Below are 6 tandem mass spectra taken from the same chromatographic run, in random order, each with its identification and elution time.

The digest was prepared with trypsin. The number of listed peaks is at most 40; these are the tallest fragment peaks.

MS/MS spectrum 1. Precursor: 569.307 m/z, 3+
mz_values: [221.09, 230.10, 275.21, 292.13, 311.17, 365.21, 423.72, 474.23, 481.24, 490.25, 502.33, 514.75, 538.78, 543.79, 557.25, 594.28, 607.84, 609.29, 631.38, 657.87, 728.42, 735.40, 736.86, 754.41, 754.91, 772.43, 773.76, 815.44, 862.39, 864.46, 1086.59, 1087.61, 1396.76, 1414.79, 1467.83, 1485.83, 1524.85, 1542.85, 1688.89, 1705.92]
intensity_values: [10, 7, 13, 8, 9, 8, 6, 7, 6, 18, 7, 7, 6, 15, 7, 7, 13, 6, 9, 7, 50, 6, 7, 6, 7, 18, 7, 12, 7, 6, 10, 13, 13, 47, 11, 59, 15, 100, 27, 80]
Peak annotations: 275.21: y2+ +KK | 502.33: y4+ +VQ | 631.38: y5+ +E | 728.42: y6+ +P | 1086.59: y9+ +PFN | 543.79: y9++ | 607.84: y10++ +K | 1414.79: y12+ +TV | 1485.83: y13+ +A | 1542.85: y14+ +G | 221.09: b2+ +YG | 292.13: b3+ +A | 864.46: b8+ | 1396.76: y12-H2O+ | 1467.83: y13-H2O+ | 1524.85: y14-H2O+ | 474.23: b5-H2O+ | 423.72: b8-H2O++ | 481.24: b9-NH3++ | 594.28: b11-NH3++ | 1705.92: prec+
Best hit: YGATVKPFNPEVQKK
ID confidence: firm
Also possible: n/a
Retention time: 15.7 min

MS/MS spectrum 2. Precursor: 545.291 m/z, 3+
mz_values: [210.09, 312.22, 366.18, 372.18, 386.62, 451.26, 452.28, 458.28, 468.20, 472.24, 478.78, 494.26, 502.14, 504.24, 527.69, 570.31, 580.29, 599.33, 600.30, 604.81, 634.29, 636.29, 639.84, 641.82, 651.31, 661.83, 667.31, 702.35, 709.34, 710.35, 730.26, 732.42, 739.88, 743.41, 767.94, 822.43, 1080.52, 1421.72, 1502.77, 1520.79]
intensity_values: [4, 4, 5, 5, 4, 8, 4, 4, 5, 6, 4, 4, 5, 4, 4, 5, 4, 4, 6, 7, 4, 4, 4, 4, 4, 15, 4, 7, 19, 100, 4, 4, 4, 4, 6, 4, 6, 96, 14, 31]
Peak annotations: 451.26: y3+ +YLR | 709.34: y5+ +EE | 822.43: y6+ +I | 1080.52: y8+ +EE | 604.81: y9++ +K | 661.83: y10++ +N | 1421.72: y11+ +V | 1520.79: y12+ +V | 312.22: b3+ +IVV | 702.35: y11-H2O++ | 1502.77: y12-H2O+ | 372.18: internal NKE
Best hit: IVVNKEEIEEYLR
ID confidence: firm
Also possible: n/a
Retention time: 51.2 min

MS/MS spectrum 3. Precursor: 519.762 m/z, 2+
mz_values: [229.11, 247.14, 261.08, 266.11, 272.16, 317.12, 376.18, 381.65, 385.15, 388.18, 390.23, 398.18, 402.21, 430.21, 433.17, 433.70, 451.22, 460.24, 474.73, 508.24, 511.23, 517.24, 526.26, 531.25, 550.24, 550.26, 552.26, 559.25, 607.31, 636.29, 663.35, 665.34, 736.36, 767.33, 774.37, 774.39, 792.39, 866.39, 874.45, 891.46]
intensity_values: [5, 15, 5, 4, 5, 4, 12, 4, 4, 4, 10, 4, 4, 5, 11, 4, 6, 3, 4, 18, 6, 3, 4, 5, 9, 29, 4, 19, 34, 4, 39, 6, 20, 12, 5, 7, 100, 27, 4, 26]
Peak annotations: 390.23: y4+ | 550.26: y5+ +C[+57.0215] | 663.35: y6+ +L | 792.39: y7+ +E | 891.46: y8+ +V | 247.14: b2+ +FV | 376.18: b3+ +E | 774.39: y7-H2O+ | 388.18: y7-NH3++ | 317.12: internal C[+57.0215]GV | 430.21: internal LC[+57.0215]GV
Best hit: FVELC[+57.0215]GVSK
ID confidence: firm
Also possible: n/a
Retention time: 27.0 min

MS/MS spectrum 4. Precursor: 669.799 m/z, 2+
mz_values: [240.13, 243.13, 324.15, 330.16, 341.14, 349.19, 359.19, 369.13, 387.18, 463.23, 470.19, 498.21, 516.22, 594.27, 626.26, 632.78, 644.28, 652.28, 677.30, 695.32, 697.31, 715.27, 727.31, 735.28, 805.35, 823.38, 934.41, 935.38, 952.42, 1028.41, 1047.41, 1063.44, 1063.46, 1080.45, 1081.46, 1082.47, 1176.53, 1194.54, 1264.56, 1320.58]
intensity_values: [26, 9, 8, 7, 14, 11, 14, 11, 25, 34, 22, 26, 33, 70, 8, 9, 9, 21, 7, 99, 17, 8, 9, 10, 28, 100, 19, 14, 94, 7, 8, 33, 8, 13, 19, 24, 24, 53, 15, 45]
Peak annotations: 349.19: y3+ +MAK | 463.23: y4+ +N | 594.27: y5+ +M | 695.32: y6+ +T | 823.38: y7+ +Q | 952.42: y8+ +E | 1081.46: y9+ +E | 1194.54: y10+ +L | 387.18: b4+ | 516.22: b5+ +E | 644.28: b6+ +Q | 677.30: y6-H2O+ | 805.35: y7-H2O+ | 934.41: y8-H2O+ | 935.38: y8-NH3+ | 1063.46: y9-H2O+ | 1176.53: y10-H2O+ | 1264.56: y11-NH3+ | 632.78: y11-NH3++ | 240.13: b3-H2O+ | 498.21: b5-H2O+ | 626.26: b6-H2O+ | 727.31: b7-H2O+ | 359.19: a4+ | 243.13: internal LE | 1082.47: y9+ iso1
Best hit: GSLEEQTMNMAK
ID confidence: firm
Also possible: n/a
Retention time: 25.4 min

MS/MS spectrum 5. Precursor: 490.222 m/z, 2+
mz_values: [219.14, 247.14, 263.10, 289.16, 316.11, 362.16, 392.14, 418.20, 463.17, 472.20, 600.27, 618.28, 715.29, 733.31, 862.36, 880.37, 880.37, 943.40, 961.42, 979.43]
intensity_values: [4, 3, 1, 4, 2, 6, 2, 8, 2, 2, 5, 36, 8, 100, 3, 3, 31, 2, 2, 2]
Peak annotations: 289.16: y2+ +NR | 418.20: y3+ +E | 618.28: y5+ +EA | 733.31: y6+ +D | 880.37: y7+ +F | 247.14: b2+ +VF | 362.16: b3+ +D | 472.20: y4-NH3+ | 600.27: y5-H2O+ | 715.29: y6-H2O+ | 862.36: y7-H2O+ | 219.14: a2+ | 979.43: prec+ | 263.10: internal FD | 392.14: internal FDE | 463.17: internal FDEA
Best hit: VFDEAENR
ID confidence: firm
Also possible: n/a
Retention time: 7.4 min

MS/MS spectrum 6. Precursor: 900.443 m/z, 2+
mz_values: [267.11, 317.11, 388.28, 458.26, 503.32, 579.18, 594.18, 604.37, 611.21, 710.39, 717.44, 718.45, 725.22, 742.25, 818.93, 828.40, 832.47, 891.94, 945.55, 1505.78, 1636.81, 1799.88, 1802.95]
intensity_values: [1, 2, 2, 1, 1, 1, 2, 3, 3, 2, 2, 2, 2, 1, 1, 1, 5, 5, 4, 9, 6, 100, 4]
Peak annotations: 503.32: y4+ | 604.37: y5+ +T | 717.44: y6+ +L | 832.47: y7+ +D | 945.55: y8+ +L | 1505.78: y13+ | 1636.81: y14+ +M | 611.21: b5+ | 742.25: b6+ +M | 594.18: b5-NH3+ | 725.22: b6-NH3+ | 267.11: a2+ | 891.94: prec-NH3++ | 1799.88: prec+ | 317.11: internal SND | 458.26: internal LTDK
Best hit: YMSNDMLLDLTDKIK
ID confidence: firm
Also possible: n/a
Retention time: 66.6 min